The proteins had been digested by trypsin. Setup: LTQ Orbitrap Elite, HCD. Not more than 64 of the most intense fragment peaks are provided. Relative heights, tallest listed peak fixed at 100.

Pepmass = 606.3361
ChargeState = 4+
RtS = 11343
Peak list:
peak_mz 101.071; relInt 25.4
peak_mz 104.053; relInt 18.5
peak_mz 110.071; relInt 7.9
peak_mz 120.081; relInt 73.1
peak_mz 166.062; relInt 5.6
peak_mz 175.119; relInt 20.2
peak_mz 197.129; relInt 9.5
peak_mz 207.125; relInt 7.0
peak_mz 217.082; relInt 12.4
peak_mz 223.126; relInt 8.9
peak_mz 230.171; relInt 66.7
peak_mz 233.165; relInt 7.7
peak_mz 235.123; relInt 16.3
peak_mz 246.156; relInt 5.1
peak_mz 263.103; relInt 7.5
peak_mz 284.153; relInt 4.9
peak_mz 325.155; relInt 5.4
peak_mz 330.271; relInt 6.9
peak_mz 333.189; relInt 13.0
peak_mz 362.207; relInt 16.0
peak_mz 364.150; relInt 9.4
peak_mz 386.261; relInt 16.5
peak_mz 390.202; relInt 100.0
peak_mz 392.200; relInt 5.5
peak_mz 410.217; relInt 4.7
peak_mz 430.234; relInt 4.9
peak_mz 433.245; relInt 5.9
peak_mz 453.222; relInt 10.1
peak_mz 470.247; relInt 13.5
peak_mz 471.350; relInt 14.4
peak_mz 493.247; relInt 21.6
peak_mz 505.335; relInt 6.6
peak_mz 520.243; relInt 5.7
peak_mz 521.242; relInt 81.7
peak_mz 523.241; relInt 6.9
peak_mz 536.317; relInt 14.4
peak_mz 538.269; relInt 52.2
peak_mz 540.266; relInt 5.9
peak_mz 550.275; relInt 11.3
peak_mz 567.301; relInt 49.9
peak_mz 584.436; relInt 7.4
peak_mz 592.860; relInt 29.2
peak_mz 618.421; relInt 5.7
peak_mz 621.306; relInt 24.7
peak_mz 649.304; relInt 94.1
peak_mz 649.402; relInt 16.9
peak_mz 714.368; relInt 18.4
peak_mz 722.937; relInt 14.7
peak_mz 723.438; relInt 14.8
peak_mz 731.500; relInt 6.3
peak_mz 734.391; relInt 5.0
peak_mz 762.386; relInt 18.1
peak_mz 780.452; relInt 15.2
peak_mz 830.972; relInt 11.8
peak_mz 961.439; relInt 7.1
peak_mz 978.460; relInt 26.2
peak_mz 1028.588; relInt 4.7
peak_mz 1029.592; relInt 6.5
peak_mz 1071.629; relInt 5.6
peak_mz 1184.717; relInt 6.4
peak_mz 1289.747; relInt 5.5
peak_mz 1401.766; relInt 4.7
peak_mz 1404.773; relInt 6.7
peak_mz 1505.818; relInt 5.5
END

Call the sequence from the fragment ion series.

The neutral mass calculated from the precursor m/z 606.3361 and charge 4+ is 2421.315 Da.

y series read C-terminus first; origin at water plus a proton (19.018):
y1 175.119: +156.101 = R
y2 246.156: +71.037 = A
y3 333.189: +87.033 = S
y4 470.247: +137.058 = H
y5 567.301: +97.054 = P
y6 714.368: +147.067 = F
y7 1071.629: +357.261 = K(+229.16)
y8 1184.717: +113.088 = L/I
The last y ion falls 1237.61 short of MH+, which corresponds to a stretch of undetermined residues

From the N-terminus, the b series, with one proton (1.007) as its origin:
b1 390.202: +389.195 = C(+57.02) with the terminal +229.16
b2 521.242: +131.040 = M
b3 649.304: +128.062 = Q
b4 762.386: +113.082 = L/I
b6 978.460: +216.074 = perhaps D + T, or E + S (order unknown)

From b 978.460, y 1184.717 and the neutral mass: 260.15 = perhaps F + L/I (order unknown)

Combined: [+229.1629]-C[+57.0215]MQL[gap 216.074][gap 260.15]LK[+229.1629]FPHSAR. These steps give only the mass of each gap. Each L may be isoleucine.

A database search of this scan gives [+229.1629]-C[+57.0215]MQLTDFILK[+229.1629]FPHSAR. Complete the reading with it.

Gap 216.074 -> TD (216.075)
Gap 260.15 -> FI (260.152)
Its calculated mass is 2421.307 Da, and the precursor gives 2421.315.

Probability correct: 99%
Peak identities:
- imm. Q, 101.07
- imm. M, 104.05
- imm. H, 110.07
- imm. F, 120.08
- y1+, 175.12
- internal TD, 217.08
- tag ion, 230.17
- y2+, 246.16
- internal DF, 263.10
- y5++, 284.15
- y3+, 333.19
- a1+, 362.21
- internal TDF, 364.15
- b1+, 390.20
- y4-NH3+, 453.22
- y4+, 470.25
- internal LK[+229.1629], 471.35
- a2+, 493.25
- internal K[+229.1629]F, 505.34
- b2+, 521.24
- y7++, 536.32
- y5-NH3+, 550.28
- y5+, 567.30
- internal ILK[+229.1629], 584.44
- y8++, 592.86
- internal LK[+229.1629]F, 618.42
- a3+, 621.31
- b3+, 649.30
- y9++, 649.40
- y6+, 714.37
- y10++, 722.94
- y10++ iso1, 723.44
- internal FILK[+229.1629], 731.50
- a4+, 734.39
- b4+, 762.39
- y11++, 780.45
- y12++, 830.97
- b6-NH3+, 961.44
- b6+, 978.46
- y7+, 1071.63
- y8+, 1184.72